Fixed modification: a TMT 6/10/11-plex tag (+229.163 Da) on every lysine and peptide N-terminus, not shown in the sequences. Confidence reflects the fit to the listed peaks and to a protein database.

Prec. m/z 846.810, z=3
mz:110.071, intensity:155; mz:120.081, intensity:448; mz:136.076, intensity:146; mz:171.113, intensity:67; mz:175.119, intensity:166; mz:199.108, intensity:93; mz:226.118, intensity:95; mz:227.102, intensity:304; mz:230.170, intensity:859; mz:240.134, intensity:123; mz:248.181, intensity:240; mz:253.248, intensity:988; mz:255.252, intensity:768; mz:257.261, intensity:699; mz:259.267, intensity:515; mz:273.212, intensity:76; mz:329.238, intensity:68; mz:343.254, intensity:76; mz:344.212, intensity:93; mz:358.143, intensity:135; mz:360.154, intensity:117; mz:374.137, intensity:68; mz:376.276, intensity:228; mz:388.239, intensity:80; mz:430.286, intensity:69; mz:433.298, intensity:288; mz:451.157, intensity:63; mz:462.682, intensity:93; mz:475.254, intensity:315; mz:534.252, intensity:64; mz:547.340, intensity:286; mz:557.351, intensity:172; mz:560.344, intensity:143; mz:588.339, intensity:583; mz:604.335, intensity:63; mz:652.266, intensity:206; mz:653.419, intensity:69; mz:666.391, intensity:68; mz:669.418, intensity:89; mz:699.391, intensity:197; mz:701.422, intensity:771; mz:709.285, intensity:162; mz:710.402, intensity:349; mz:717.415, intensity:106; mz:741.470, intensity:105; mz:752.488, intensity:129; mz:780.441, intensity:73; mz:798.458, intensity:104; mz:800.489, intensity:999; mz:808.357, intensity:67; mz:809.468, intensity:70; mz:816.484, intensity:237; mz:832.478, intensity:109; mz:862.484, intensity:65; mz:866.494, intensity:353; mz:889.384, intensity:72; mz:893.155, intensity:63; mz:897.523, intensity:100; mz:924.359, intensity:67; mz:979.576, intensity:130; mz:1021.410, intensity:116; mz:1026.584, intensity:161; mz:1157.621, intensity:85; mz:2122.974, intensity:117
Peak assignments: 376.276 -> y1 +K | 433.298 -> y2 +G | 547.340 -> y3 +N | 710.402 -> y4 +Y | 809.468 -> y5 +V | 866.494 -> y6 +G | 979.576 -> y7 +I | 344.212 -> b1 +N | 475.254 -> b2 +M | 588.339 -> b3 +I | 701.422 -> b4 +I | 800.489 -> b5 +V | 666.391 -> y11-H2O++ | 560.344 -> a3 | 136.076 -> immonium Y | 230.170 -> intact tag
Best match: NMIIVP(+15.99)EM(+15.99)IGSIIGVYNGK
Probability: 90%
Could also be: NM(+15.99)IIVPEM(+15.99)IGSIIGVYNGK (prob. 5%)
Positional isomers that this scan does not fully resolve.
Molecular formula: C108[13C]8H194N24[15N]2O32S2 | Residues whose order the peaks leave open: P6-I12

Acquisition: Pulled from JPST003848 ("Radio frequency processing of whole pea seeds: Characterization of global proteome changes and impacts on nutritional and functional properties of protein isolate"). Taxonomy: Lathyrus oleraceus subsp. oleraceus. The sample: material: seed protein isolate. Protein cleavage by trypsin. Instrument = Q Exactive.